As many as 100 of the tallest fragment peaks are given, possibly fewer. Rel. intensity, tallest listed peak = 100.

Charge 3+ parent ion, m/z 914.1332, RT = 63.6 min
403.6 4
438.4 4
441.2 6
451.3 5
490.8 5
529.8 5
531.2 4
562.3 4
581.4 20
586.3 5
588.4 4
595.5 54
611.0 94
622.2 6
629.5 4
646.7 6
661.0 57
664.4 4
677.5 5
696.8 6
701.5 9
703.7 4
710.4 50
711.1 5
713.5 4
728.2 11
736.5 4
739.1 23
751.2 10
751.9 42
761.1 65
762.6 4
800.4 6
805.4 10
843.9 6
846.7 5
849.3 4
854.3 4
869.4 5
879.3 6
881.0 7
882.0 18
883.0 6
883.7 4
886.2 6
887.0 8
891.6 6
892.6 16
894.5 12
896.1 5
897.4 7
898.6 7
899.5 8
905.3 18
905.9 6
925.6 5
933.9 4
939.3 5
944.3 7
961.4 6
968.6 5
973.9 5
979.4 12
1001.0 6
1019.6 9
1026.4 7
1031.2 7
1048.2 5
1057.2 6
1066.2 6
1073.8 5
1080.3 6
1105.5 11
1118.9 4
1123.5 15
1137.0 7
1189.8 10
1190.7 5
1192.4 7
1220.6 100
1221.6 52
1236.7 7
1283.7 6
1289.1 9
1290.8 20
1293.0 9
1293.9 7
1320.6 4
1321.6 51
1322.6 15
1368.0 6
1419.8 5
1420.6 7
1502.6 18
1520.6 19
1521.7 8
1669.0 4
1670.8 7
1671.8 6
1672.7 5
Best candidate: [TMTpro]-FHDTSSPLMVTPPSAEAHWAVR
Certainty: 0.99
Mods: a TMTpro tag on the N-terminus
Calculated mass: 2739.3764 Da
Precursor mass error: +0.5 ppm
Matched intensity: 61%
Backbone bonds with an ion: 11 of 21
Source protein: Epidermal growth factor receptor substrate 15-like 1 (EPS15L1, Q9UBC2)
Protein positions: 103-124
Protein's organism: Homo sapiens
Observed mass: 2739.378 Da
Peak assignments:
531.2 → y4
595.5 → b8(2+)
611.0 → y11(2+)
661.0 → b9(2+)
710.4 → b10(2+)
739.1 → y6
751.9 → b11-H2O(2+)
761.1 → b11(2+)
805.4 → b4
892.6 → b5 or b14-H2O(2+)
961.4 → b6-H2O
968.6 → y18(2+)
979.4 → b6
1026.4 → y9
1105.5 → b18(2+) or y10-H2O
1123.5 → y10
1189.8 → b19-H2O(2+) or b8
1220.6 → y11
1221.6 → y11 iso1
1283.7 → b21(2+)
1320.6 → b9
1321.6 → y12
1322.6 → y12 iso1
1419.8 → b10
1420.6 → y13
1502.6 → b11-H2O
1520.6 → b11
1521.7 → b11 iso1

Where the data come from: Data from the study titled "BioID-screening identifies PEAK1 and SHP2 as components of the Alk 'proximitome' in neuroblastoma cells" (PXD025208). Sampled organism(s): Homo sapiens. Sample conditions: strain: neuroblastoma cell line expressing inducible ALK-BirA*; material: cells; extract: streptavidin pull-down of biotinylated proteins. Peptides were produced with trypsin as the protease. The mass spectrometer used was Orbitrap Fusion Lumos, with CID as the fragmentation method. The fragment scans are low resolution (about ±0.5 m/z).